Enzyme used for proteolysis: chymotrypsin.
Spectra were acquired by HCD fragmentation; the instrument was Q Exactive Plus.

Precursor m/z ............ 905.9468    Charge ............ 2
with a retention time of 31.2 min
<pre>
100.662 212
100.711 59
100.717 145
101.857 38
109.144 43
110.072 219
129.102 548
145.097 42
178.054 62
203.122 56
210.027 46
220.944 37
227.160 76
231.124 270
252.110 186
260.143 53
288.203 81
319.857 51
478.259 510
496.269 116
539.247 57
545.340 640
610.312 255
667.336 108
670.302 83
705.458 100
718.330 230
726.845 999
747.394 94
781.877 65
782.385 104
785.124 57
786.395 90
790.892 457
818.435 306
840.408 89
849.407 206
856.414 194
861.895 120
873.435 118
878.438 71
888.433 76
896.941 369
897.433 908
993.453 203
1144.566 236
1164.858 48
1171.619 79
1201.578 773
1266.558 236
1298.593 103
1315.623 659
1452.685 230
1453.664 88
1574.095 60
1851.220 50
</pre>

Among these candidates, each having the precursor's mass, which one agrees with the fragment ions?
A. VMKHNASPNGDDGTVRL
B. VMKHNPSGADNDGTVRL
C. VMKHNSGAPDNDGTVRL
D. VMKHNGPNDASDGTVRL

The answer is VMKHNGPNDASDGTVRL, option D. Match counts for b and y ions: 12 for A, 12 for B, 12 for C and 18 for D.

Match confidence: 0.99
Peak labels: 110.072 = imm(H), 203.122 = a2, 252.110 = int(HN), 260.143 = int(MK), 288.203 = y2, 478.259 = b4-H2O, 496.269 = b4, 545.340 = y5, 610.312 = b5, 667.336 = b6, 718.330 = y14-NH3²⁺, 726.845 = y14²⁺, 747.394 = y7, 781.877 = y15-H2O²⁺, 782.385 = y15-NH3²⁺, 790.892 = y15²⁺, 818.435 = y8, 840.408 = b16²⁺, 856.414 = y16²⁺, 878.438 = b8, 896.941 = prec-H2O²⁺, 897.433 = prec-NH3²⁺, 993.453 = b9, 1144.566 = y11, 1201.578 = y12, 1266.558 = b12, 1298.593 = y13-NH3, 1315.623 = y13, 1452.685 = y14